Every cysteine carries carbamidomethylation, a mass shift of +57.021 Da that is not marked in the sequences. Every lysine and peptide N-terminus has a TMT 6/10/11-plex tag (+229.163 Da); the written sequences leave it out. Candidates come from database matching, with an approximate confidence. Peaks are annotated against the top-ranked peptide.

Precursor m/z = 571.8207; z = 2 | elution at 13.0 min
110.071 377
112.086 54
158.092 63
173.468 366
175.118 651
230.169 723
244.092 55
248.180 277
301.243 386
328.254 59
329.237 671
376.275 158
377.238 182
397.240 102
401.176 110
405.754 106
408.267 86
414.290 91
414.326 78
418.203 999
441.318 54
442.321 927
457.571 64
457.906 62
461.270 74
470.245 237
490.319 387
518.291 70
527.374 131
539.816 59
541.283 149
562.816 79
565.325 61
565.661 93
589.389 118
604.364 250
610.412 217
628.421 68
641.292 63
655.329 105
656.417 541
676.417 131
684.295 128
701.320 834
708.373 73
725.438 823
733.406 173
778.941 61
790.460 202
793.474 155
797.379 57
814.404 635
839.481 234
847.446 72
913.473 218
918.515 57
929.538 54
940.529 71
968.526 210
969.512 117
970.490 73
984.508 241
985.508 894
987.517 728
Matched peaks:
y1	175.118
y3	418.203
y6	701.320
y7	814.404
b1	329.237
b2	442.321
b4	610.412
b5	725.438
b6	839.481
b7	968.526
y1-NH3	158.092
y3-NH3	401.176
y6-NH3	684.295
y7-NH3	797.379
a1	301.243
a2	414.326
a7	940.529
parent-H2O++	562.816
internal NE	244.092
immonium R-NH3	112.086
intact tag	230.169
Peptide: VLPADNER 99%
Chemical formula: C46[13C]4H84N13[15N]O16 | Calculated monoisotopic mass: 1141.6294 Da | Matched intensity: 51% | Cleavages seen: 6 of 7 | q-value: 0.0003 | Protein match: Uncharacterized protein (CTHT_0052600, G0SDQ3) | Residues: 753-760 | Order taken from the database: P3-A4
Probable co-eluting peptide: AILEHQNSVNK, charge 3, m/z 571.00; its peaks: y1 376.275, b2 414.290, y2 490.319, b3 527.374, y3 589.389, b4 656.417, y4 676.417, y5 790.460, b5 793.474, y6 918.515

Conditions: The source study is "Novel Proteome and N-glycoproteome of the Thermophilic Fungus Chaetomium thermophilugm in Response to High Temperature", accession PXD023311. The sample was taken from Thermochaetoides thermophila. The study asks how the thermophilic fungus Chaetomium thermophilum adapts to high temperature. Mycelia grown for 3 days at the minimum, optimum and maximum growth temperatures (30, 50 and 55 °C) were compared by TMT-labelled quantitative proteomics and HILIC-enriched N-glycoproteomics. Sample details: strain: CGMCC 3.17990; material: mycelium; medium: CCM medium; time: 3 days growth; temperature: 30, 50 and 55 °C mixed in one TMT set; fraction: 7. Digestion protease: trypsin. For these measurements the instrument was Q Exactive Plus and fragmentation was done by HCD.